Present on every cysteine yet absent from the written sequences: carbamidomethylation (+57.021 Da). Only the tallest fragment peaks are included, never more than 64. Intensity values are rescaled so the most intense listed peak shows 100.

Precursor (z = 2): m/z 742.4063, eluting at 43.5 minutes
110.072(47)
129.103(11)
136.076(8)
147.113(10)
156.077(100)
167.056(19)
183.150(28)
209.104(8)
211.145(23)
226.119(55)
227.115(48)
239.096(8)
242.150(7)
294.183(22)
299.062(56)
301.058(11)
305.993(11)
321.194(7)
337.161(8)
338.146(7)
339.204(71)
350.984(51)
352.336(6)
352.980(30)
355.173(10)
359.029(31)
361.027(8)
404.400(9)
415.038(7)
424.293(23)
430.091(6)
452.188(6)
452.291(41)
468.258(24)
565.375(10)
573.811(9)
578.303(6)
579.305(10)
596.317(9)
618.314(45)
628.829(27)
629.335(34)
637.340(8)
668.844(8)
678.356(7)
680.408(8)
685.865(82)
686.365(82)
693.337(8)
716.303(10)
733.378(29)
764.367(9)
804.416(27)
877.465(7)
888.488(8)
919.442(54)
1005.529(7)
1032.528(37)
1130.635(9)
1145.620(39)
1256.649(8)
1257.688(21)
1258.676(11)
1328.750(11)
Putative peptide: LPQLIDAHQLQAH
Probability correct: 0.99
Modified residues: none | Calculated mass: 1482.7943 Da | Mass error: +2.5 ppm | From protein: Indoleamine 2,3-dioxygenase 2 (IDO2, Q6ZQW0) | Protein positions: 50-62 | Taxon: Homo sapiens
Assignments: 110.072: imm H, 156.077: y1, 183.150: a2, 209.104: y2-H2O, 211.145: b2, 226.119: int(PQ), 227.115: y2, 242.150: int(QL), 321.194: b3-H2O, 337.161: y3-H2O, 338.146: y3-NH3, 339.204: b3, 355.173: y3, 424.293: a4, 452.188: int(DAHQ), 452.291: b4, 468.258: y4, 565.375: b5, 596.317: y5, 628.829: y11-NH3++, 629.335: y11-NH3++ 13C, 637.340: y11++, 680.408: b6, 685.865: y12++, 686.365: y12++ 13C, 733.378: y6, 804.416: y7, 888.488: b8, 919.442: y8, 1032.528: y9, 1145.620: y10, 1256.649: y11-NH3, 1257.688: b11, 1328.750: b12

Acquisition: Sampled organism(s): Homo sapiens. Fragmentation method: HCD.